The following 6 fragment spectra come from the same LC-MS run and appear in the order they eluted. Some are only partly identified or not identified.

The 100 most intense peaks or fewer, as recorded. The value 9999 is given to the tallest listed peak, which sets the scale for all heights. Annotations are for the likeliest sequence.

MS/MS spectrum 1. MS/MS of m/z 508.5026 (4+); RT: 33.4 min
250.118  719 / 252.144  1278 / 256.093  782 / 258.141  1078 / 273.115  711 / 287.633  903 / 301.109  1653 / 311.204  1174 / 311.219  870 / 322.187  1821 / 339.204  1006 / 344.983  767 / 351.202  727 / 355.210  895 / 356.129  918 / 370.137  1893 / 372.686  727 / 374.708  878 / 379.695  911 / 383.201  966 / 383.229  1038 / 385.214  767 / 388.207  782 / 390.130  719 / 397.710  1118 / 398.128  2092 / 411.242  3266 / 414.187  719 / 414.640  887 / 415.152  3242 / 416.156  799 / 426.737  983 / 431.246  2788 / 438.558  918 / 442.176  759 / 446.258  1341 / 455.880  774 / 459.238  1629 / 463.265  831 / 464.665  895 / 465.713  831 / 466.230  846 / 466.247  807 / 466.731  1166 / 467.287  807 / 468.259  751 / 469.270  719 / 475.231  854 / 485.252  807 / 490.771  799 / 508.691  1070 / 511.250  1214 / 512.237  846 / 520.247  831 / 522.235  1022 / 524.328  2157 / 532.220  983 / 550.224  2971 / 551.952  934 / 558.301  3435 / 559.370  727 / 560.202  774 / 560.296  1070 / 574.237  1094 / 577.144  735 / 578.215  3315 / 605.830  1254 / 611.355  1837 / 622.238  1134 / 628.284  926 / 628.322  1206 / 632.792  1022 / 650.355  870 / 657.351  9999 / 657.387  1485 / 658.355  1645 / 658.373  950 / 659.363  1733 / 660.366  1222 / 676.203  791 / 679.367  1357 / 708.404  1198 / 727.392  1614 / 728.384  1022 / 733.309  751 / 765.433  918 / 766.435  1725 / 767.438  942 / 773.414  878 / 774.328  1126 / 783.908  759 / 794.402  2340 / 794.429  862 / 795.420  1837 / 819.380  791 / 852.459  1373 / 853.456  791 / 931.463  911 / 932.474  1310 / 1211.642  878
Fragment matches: y4 (446.258); y5 (560.296); y6 (657.351); y7 (794.402); y7 2+ (397.710); y8 (931.463); y8 2+ (466.247); y10 2+ (558.301); y12 2+ (650.355); y14 2+ (727.392); b2 (301.109); b3 (415.152); b4 (578.215); y2-H2O (258.141); y11-NH3 (1211.642); y11-H2O 2+ (605.830); b3-NH3 (398.128); b4-H2O (560.202); a2 (273.115); a4 (550.224); int(AIH) (322.187); int(IHH) (388.207); int(AIHH) (459.238); b3 13C (416.156); y6 13C (658.355)
Peptide: (+57.02)-DQNYPGAIAIHHPNVAEK
ID confidence: weak, 60%
Other candidates: D(+57.02)QNYPGAIAIHHPNVAEK, very weak, 10%
The site of the modification is ambiguous.

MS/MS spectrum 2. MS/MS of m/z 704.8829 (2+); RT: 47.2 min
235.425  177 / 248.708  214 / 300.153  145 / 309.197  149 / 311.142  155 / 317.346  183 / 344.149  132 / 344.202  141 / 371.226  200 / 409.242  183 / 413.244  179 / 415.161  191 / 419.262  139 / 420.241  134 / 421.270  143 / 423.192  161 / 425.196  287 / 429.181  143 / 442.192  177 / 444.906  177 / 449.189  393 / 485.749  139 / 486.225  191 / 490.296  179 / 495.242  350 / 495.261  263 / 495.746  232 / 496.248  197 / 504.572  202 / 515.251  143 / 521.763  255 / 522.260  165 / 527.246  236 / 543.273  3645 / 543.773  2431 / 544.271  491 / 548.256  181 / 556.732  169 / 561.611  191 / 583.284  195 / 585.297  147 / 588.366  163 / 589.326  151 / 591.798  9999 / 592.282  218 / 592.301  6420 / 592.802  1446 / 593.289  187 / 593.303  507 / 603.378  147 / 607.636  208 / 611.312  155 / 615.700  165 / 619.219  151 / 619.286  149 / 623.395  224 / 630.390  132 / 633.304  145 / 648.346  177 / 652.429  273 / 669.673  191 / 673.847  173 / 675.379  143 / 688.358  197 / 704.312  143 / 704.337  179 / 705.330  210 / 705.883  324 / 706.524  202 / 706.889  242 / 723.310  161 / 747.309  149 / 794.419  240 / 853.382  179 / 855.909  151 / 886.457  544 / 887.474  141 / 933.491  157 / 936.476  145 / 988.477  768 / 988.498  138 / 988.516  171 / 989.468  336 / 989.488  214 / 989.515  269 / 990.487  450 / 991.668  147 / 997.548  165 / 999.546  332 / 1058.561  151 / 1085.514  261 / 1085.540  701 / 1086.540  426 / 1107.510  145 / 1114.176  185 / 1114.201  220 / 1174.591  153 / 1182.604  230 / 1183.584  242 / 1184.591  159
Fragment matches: y3 (449.189); y4 (548.256); y8 (988.498); y9 (1085.540); y9 2+ (543.273); y10 (1182.604); y10 2+ (591.798); y11 2+ (648.346); y8-H2O 2+ (485.749); y8-NH3 2+ (486.225); y10-NH3 2+ (583.284); y9 2+ 13C (543.773); y9 2+ 13C2 (544.271); y10 2+ 13C (592.301); y10 2+ 13C2 (592.802); y10 2+ 13C3 (593.303); y9 13C (1086.540)
Peptide: LLPPPTELVC(+57.02)NR
ID confidence: very strong, 98%
Modified residues: carbamidomethylation on C10
Intensity explained: 62%
Protein: Glucagon receptor (GCGR, P47871)
Termini: one end was not made by the enzyme

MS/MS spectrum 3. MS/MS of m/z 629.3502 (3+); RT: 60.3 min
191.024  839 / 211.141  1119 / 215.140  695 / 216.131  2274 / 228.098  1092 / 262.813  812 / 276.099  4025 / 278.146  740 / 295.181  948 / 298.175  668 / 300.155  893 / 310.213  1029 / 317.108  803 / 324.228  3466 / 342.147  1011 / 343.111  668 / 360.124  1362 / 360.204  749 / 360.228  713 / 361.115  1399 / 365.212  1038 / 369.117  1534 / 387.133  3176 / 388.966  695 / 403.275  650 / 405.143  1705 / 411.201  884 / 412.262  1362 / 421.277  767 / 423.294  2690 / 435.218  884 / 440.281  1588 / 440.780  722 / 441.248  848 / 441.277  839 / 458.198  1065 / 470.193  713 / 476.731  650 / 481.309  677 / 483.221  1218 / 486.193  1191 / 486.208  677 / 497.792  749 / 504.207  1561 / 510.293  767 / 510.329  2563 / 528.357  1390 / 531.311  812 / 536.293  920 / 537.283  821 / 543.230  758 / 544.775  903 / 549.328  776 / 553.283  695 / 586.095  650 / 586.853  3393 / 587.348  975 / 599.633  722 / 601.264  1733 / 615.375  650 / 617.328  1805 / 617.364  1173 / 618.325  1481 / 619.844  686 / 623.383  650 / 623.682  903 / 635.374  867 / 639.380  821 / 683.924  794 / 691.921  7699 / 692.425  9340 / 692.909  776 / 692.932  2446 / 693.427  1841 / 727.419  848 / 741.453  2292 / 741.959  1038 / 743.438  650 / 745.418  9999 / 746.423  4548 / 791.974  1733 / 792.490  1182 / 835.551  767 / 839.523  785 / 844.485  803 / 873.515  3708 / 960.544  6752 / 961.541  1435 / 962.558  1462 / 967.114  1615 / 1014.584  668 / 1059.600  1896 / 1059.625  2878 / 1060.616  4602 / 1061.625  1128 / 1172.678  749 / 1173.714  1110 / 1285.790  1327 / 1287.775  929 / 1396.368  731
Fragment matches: y7 (745.418); y8 (873.515); y9 (960.544); y10 (1059.625); y11 (1172.678); y11 2+ (586.853); y12 (1285.790); y13 2+ (691.921); y14 2+ (741.453); y15 2+ (791.974); b3 (405.143); b4 (504.207); b5 (601.264); b11 2+ (619.844); y4-NH3 (435.218); y7-H2O (727.419); b3-H2O (387.133); b4-H2O (486.208); a2 (276.099); prec-NH3 3+ (623.682); int(TVP) (298.175); int(VPI) (310.213); int(PIL) (324.228); int(VPIL) (423.294); int(PPVF) (441.248); int(PILVS) (510.329); y13 2+ 13C (692.425); y13 2+ 13C2 (692.932); y14 2+ 13C (741.959); y7 13C (746.423); y9 13C (961.541)
Peptide: (+57.02)-DMTVPILVSKPPVFTGK
ID confidence: weak, 60%
Other candidates: D(+57.02)MTVPILVSKPPVFTGK, very weak, 5%; DM(+57.02)TVPILVSKPPVFTGK, very weak, 5%
The site of the modification is ambiguous.

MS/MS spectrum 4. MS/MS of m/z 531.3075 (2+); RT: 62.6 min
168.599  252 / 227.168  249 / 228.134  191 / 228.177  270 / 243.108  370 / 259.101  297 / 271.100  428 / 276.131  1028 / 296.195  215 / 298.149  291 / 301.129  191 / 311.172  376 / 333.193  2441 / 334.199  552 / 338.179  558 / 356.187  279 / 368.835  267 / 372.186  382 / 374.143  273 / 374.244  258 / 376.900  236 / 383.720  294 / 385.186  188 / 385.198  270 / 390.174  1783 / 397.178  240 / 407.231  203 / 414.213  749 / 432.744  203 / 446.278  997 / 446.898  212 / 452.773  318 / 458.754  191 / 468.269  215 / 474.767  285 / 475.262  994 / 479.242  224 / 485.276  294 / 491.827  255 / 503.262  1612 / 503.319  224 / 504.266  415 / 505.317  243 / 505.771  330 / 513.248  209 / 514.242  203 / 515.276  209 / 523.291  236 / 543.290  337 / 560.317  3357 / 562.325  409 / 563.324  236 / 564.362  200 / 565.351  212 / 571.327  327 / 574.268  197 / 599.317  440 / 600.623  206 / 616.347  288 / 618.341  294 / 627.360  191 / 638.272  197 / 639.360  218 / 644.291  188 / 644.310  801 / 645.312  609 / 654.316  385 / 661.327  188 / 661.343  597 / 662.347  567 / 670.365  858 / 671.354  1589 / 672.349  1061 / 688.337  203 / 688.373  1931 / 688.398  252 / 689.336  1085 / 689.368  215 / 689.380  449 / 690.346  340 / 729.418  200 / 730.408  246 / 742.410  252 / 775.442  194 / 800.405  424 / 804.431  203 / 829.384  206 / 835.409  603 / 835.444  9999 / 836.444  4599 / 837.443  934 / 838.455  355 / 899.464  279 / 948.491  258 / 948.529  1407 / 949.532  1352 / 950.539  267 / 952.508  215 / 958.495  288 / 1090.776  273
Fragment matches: y2 (333.193); y3 (446.278); y4 (560.317); y5 (688.373); y6 (835.444); y7 (948.529); y7 2+ (474.767); b3 (374.244); b5 (616.347); b6 (729.418); y4-NH3 (543.290); y5-NH3 (671.354); b4-NH3 (485.276); b5-NH3 (599.317); int(NL) (228.134); int(QN) (243.108); int(FQN) (390.174); int(NLW) (414.213); int(LFQN) (503.262); y2 13C (334.199); int(LFQN) 13C (504.266); y6 13C (836.444); y6 13C2 (837.443); y7 13C (949.532); y7 13C2 (950.539)
Peptide: LLFQNLWK
ID confidence: strong, 90%
Modified residues: none
Intensity explained: 59%

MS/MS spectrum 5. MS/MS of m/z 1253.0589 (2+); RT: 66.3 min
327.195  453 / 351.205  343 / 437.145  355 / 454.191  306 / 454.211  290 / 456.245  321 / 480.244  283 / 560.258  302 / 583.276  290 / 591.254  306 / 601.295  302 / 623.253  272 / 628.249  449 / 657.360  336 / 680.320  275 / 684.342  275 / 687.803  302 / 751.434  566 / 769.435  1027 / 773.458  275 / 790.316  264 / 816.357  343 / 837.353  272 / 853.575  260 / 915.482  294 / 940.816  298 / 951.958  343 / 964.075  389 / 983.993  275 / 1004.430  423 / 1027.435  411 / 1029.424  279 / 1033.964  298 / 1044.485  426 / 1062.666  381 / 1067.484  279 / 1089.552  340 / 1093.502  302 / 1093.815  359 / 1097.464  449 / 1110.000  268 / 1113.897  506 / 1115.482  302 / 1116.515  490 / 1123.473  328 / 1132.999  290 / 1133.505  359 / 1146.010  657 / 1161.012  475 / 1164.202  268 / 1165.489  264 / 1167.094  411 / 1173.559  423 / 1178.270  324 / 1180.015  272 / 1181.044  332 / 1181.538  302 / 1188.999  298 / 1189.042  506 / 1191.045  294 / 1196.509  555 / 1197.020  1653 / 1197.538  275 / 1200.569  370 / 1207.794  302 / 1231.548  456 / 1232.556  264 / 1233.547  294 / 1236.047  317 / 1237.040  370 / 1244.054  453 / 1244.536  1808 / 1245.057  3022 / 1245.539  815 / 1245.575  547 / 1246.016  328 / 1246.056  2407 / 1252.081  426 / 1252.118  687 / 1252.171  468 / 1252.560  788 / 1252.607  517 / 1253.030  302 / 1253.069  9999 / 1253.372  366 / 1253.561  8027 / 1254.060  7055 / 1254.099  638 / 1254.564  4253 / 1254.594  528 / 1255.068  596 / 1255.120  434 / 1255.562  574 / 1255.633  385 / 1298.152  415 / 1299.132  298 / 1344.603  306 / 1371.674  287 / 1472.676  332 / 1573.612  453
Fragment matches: y3 (454.211); y8 (1027.435); y19 2+ (1146.010); b3 (327.195); b4 (456.245); b7 (769.435); y10-NH3 (1196.509); b7-H2O (751.434); b8-NH3 (915.482); prec-NH3 2+ (1244.054); prec 2+ (1252.560); prec 2+ 13C (1253.069); prec 2+ 13C2 (1253.561); prec 2+ 13C3 (1254.060)
Peptide: NVLELSIYDEDSVTEDDIC(+57.02)FK picked at isotope +1
ID confidence: weak, 60%

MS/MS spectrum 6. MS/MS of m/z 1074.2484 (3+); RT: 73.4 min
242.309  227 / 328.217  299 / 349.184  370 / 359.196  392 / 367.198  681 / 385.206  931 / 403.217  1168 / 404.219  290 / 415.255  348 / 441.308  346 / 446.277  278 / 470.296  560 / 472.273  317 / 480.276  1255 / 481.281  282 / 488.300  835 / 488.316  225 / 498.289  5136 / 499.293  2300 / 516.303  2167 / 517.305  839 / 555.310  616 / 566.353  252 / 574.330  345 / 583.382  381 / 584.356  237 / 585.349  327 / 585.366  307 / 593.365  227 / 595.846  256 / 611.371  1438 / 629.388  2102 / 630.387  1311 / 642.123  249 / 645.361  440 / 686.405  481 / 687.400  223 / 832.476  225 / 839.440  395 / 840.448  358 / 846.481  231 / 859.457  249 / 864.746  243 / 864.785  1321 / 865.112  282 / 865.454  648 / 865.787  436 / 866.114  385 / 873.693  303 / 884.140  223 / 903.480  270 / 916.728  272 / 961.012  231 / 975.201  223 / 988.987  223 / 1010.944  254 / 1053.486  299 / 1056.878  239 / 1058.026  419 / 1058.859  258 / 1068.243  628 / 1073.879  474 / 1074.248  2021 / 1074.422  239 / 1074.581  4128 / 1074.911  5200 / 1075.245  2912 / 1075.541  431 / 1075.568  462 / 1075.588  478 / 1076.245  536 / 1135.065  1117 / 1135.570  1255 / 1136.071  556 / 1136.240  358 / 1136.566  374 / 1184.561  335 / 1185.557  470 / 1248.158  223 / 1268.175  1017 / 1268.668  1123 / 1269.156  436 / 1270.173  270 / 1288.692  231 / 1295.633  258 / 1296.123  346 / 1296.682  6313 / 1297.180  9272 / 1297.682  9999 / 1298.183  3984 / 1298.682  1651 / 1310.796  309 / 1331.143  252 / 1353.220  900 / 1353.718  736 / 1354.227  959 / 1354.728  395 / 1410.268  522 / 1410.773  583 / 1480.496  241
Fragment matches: y4 (446.277); y5 (574.330); y6 (645.361); y7 (839.440); y10 (1184.561); y20 2+ (1135.065); y22 2+ (1248.158); y23 2+ (1296.682); y24 2+ (1353.220); b4 (403.217); b5 (516.303); b6 (629.388); b23 2+ (1288.692); b4-H2O (385.206); b5-H2O (498.289); b6-H2O (611.371); prec-H2O 3+ (1068.243); prec 3+ (1074.248); int(LTLI) (441.308); b4 13C (404.219); b5-H2O 13C (499.293); b5 13C (517.305); b6 13C (630.387); y7 13C (840.448); prec 3+ 13C (1074.581); prec 3+ 13C2 (1074.911); prec 3+ 13C3 (1075.245); y20 2+ 13C (1135.570); y20 2+ 13C2 (1136.071); y20 2+ 13C3 (1136.566); y10 13C (1185.557); y23 2+ 13C (1297.180); y23 2+ 13C2 (1297.682); y23 2+ 13C3 (1298.183); y24 2+ 13C (1353.718); y24 2+ 13C2 (1354.227); y24 2+ 13C3 (1354.728)
Peptide: STLTLIPLLGVHEVVFAFVTDEH(+57.02)AQGTLR
ID confidence: weak, 40%

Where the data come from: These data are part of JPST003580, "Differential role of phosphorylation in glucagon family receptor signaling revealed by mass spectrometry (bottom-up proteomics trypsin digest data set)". Taxonomy: Homo sapiens. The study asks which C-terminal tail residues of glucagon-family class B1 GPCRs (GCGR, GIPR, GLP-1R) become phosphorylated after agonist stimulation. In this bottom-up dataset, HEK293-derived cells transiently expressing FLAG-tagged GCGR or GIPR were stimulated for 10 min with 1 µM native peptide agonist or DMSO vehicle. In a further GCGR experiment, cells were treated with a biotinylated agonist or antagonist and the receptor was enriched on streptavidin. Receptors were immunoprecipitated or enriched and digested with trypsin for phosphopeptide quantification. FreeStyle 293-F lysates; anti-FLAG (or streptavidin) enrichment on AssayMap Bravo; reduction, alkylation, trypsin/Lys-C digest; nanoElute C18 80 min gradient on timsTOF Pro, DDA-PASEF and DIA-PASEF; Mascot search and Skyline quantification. Sample details: strain: FreeStyle 293-F; material: cells; treatment: glucagon (1-29); dose: 1 µM; time: 10 min. Protein cleavage by trypsin.